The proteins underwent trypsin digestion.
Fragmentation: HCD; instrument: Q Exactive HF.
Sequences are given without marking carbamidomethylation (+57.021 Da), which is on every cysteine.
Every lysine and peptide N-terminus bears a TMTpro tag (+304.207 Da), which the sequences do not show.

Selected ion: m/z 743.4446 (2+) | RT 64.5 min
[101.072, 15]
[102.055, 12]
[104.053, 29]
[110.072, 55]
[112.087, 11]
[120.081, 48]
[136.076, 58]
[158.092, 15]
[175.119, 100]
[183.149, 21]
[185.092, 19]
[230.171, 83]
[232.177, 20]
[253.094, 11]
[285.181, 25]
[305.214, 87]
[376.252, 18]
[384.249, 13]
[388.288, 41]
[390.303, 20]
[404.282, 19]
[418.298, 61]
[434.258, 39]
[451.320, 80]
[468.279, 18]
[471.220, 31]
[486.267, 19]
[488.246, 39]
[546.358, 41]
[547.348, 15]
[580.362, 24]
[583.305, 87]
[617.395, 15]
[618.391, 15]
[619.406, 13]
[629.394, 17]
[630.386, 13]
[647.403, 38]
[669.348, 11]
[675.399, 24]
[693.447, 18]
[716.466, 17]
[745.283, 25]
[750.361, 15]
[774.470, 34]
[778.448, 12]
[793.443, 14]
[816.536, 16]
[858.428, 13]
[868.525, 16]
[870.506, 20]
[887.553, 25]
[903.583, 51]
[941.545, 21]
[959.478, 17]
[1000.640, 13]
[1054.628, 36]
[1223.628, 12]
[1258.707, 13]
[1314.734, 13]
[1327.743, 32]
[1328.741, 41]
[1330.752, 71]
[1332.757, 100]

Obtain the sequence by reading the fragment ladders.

Precursor m/z 743.4446, charge 2+, neutral mass 1484.875 Da.

Take water plus a proton (19.018) as the start and read the y series from the C-terminus:
y1 451.320: +432.302 = K(+304.21)
y2 580.362: +129.042 = E
y3 693.447: +113.085 = L/I
y5 903.583: +210.136 = a gap, perhaps L/I + P
What remains between the final y ion and the whole peptide (MH+)? 582.30 = a gap, perhaps D + Y, or F + M, or M + M(+15.99), after taking off the terminal +304.21

b series, reading in from the N-terminus, initial value a proton (1.007):
b1 468.279: +467.272 = Y with the terminal +304.21
b2 583.305: +115.026 = D
b4 793.443: +210.138 = a gap, perhaps L/I + P
Remainder from the last b ion to MH+ minus water: 674.43 = an unresolved gap

Reading, N- to C-terminus: YD[210.138]LEK (unresolved stretches are given as masses). Read L as L or I.

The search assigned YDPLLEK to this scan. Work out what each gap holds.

The gap of 210.138 is PL, calculated 210.137.
Peptide mass: 1484.874 Da (calculated).

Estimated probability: 95%
Peak identities: 102.055: immonium E, 136.076: immonium Y, 305.214: intact tag, 451.320: y1, 468.279: b1, 580.362: y2, 583.305: b2, 693.447: y3, 793.443: b4, 903.583: y5
Likely interfering peptide: EIAGVIIPSER (2+, m/z 744.44): 175.119: y1, 488.246: y4, 675.399: b4, 774.470: b5, 870.506: y8, 887.553: b6, 941.545: y9, 1000.640: b7, 1054.628: y10